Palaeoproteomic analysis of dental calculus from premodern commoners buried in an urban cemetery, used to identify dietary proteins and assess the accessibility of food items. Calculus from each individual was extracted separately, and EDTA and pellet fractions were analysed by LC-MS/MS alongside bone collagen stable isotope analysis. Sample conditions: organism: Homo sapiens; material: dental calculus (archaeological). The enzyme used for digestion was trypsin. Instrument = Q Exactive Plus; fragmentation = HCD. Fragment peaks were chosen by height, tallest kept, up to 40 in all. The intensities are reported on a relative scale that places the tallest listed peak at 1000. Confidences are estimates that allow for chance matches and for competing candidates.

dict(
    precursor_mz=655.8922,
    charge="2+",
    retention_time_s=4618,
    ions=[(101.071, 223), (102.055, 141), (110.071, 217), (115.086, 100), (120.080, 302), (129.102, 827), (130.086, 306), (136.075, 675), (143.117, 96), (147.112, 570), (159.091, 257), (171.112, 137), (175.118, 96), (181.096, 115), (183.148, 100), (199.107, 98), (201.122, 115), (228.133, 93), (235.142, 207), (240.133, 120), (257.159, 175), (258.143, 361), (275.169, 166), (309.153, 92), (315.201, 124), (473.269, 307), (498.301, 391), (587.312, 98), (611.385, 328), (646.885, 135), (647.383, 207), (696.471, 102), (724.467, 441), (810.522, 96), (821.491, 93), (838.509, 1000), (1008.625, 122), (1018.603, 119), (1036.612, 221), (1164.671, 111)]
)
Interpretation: RLIDIINPTQK
Certainty: almost certain
Mods: none | Theoretical neutral mass: 1309.7718 Da | Mass error: -1.5 ppm | Share of listed intensity explained: 70% | Backbone bonds with an ion: 6 of 10 | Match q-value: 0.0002 | Residues whose order the peaks leave open: R1-D4, P8-T9
Labelled peaks: Imm-Q (101.071), y1-18 (129.102), y1-17 (130.086), y1 (147.112), PT-28 internal (171.112), PT-18 internal (181.096), PT internal (199.107), IN internal (228.133), y2-18 (257.159), y2-17 (258.143), y2 (275.169), y4 (473.269), b4 (498.301), y5 (587.312), b5 (611.385), p-18^2+ (646.885), p-17^2+ (647.383), a6 (696.471), b6 (724.467), b7-17 (821.491), b7 (838.509), b9-18 (1018.603), b9 (1036.612), b10 (1164.671)